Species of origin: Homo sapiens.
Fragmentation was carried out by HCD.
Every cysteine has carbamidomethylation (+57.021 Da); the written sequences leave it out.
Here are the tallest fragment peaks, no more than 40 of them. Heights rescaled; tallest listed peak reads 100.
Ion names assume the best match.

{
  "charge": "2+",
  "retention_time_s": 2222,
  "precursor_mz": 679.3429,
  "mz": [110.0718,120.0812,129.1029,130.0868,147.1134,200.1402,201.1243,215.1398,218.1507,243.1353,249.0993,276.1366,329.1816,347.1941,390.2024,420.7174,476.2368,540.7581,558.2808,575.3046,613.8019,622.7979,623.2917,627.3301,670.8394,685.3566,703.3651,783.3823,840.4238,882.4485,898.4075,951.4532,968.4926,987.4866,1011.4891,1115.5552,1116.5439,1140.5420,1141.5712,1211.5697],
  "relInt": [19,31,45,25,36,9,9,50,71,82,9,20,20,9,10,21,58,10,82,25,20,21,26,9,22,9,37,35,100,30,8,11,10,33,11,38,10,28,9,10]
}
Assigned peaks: 840.4238 -> y7, 558.2808 -> y9^2, 243.1353 -> b2, 218.1507 -> y2, 476.2368 -> y4, 215.1398 -> a2, 129.1029 -> y1-H2O, 1115.5552 -> y9, 703.3651 -> y6, 147.1134 -> y1, 783.3823 -> b6, 120.0812 -> imm F, 882.4485 -> b7, 1140.5420 -> b9, 130.0868 -> y1-NH3, 575.3046 -> y5, 670.8394 -> precursor-NH3^2, 420.7174 -> y7^2, 622.7979 -> y10^2, 613.8019 -> y10-H2O^2, 329.1816 -> y3-H2O, 276.1366 -> internal FQ, 110.0718 -> imm H, 1011.4891 -> b8, 951.4532 -> y8-NH3, 1211.5697 -> b10, 390.2024 -> b3, 968.4926 -> y8, 200.1402 -> y2-H2O, 347.1941 -> y3, 201.1243 -> y2-NH3, 685.3566 -> y6-H2O
Interpretation: LEFQHQVEEAK - firm, 99%
Formula: C60H92N16O20
Monoisotopic mass: 1356.6674 Da
Matched intensity: 90%
Cleavages seen: 10 of 10
Protein match: Gamma-tubulin complex component 5 (TUBGCP5, Q96RT8)
Residues: 911-921
Taxon: Homo sapiens
Order not shown by the fragments: none